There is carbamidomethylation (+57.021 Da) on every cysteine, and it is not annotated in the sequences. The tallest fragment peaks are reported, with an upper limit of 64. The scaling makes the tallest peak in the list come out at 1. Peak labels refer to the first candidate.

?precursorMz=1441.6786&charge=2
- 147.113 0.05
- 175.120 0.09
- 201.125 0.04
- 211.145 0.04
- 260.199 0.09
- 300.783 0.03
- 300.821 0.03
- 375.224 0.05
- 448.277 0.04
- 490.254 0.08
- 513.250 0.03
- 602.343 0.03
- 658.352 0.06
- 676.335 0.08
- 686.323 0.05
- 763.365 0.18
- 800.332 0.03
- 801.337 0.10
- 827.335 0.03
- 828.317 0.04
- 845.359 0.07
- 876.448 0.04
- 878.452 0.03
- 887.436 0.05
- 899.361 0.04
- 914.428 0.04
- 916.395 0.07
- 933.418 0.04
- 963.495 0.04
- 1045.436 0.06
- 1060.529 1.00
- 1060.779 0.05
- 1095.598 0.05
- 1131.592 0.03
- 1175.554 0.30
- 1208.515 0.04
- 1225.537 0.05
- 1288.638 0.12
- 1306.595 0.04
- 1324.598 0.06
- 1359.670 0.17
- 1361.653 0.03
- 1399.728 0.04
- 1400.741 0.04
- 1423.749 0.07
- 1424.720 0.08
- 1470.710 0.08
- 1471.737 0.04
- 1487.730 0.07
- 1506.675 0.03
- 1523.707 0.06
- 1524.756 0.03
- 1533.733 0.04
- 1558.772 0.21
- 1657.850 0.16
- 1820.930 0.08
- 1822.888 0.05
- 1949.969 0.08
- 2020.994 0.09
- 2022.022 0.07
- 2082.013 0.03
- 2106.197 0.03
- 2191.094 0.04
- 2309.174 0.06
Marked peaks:
ion	m/z
y1+	147.113
y2+	260.199
y3+	375.224
y4+	490.254
y5+	676.335
y6+	763.365
y7+	876.448
y8+	963.495
y9+	1060.529
y10+	1175.554
y11+	1288.638
y12+	1359.670
y13+	1487.730
y14+	1558.772
y15+	1657.850
y16+	1820.930
y17+	1949.969
y18+	2020.994
y20+	2191.094
b10+	933.418
b13+	1324.598
y13-NH3+	1470.710
b9-NH3+	845.359
b10-NH3+	916.395
b11-NH3+	1045.436
b13-H2O+	1306.595
b15-NH3+	1506.675
internal-SL	201.125
Leading candidate: GNFGDNSGLAEYVAQAIDPSLSWDDIK, very strong
Chemical formula: C127H188N32O45 | Mass error: +0.7 ppm | Matched intensity: 67% | Bonds covered: 19 of 26 | From protein: 2-Hydroxyacid oxidase 1 (Hao1, B0BNF9) | Location: 197-223 | Species: Rattus norvegicus | Neutral mass: 2881.343 Da | Residues whose order the peaks leave open: G1-S7, G8-L9

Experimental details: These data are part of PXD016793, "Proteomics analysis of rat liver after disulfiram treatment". This one is from Rattus norvegicus. Experimental condition: strain: Sprague-Dawley; material: liver; treatment: disulfiram; dose: 100 mg/kg body weight; medium: standard diet; time: 12 weeks. The sample was digested using trypsin. Run on Q Exactive, fragmented with HCD.